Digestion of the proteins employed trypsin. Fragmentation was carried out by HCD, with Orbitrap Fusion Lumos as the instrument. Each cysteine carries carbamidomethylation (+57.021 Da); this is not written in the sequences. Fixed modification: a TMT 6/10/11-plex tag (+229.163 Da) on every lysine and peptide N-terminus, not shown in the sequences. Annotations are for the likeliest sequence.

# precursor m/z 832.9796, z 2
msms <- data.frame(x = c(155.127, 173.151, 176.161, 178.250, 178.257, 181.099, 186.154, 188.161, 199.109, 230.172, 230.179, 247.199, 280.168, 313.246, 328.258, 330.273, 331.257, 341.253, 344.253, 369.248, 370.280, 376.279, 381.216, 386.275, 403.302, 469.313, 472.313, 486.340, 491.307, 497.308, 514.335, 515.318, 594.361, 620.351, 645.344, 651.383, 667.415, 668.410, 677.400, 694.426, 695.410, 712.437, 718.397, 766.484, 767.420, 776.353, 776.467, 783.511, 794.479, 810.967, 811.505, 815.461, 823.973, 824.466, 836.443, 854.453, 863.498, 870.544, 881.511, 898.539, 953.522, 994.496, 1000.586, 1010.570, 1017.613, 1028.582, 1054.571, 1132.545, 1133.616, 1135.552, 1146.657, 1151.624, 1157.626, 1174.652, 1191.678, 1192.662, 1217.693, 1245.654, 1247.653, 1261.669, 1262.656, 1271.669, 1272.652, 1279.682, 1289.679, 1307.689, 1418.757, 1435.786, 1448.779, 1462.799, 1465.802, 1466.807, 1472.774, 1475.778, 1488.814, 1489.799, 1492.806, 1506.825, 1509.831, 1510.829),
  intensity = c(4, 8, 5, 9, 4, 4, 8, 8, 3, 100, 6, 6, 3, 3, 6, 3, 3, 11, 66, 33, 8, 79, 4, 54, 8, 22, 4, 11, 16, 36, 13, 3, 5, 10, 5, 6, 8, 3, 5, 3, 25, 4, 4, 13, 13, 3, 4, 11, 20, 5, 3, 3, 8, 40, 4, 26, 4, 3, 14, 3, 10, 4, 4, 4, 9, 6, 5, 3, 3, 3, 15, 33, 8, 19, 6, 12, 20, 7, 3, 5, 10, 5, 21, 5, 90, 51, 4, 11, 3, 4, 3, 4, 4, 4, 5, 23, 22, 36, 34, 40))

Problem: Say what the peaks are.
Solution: 376.279 -> y1 +K | 491.307 -> y2 +D | 620.351 -> y3 +E | 767.420 -> y4 +F | 854.453 -> y5 +S | 953.522 -> y6 +V | 1054.571 -> y7 +T | 1151.624 -> y8 +P | 1279.682 -> y9 +Q | 386.275 -> b1 +R | 514.335 -> b2 +Q | 712.437 -> b4 +PT | 811.505 -> b5 +V | 898.539 -> b6 +S | 1174.652 -> b8 +FE | 1289.679 -> b9 +D | 645.344 -> b9^2 | 836.443 -> y5-18 | 1133.616 -> y8-18 | 1261.669 -> y9-18 | 1262.656 -> y9-17 | 497.308 -> b2-17 | 594.361 -> b3-17 | 694.426 -> b4-18 | 695.410 -> b4-17 | 794.479 -> b5-17 | 881.511 -> b6-17 | 1028.582 -> b7-17 | 1157.626 -> b8-17 | 1271.669 -> b9-18 | 1272.652 -> b9-17 | 486.340 -> a2 | 783.511 -> a5 | 870.544 -> a6 | 1146.657 -> a8 | 823.973 -> p-18^2 | 824.466 -> p-17^2 | 181.099 -> int. PT-18 | 199.109 -> int. PT | 230.172 -> cleaved tag

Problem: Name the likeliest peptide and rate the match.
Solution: RQPTVSFEDK
Estimated confidence: very high, 99%

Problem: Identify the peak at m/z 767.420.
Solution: m/z 767.420 is y4: the last 4 residues (FEDK), charge 1+.

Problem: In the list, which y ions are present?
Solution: y1, y2, y3, y4, y5, y6, y7, y8 and y9.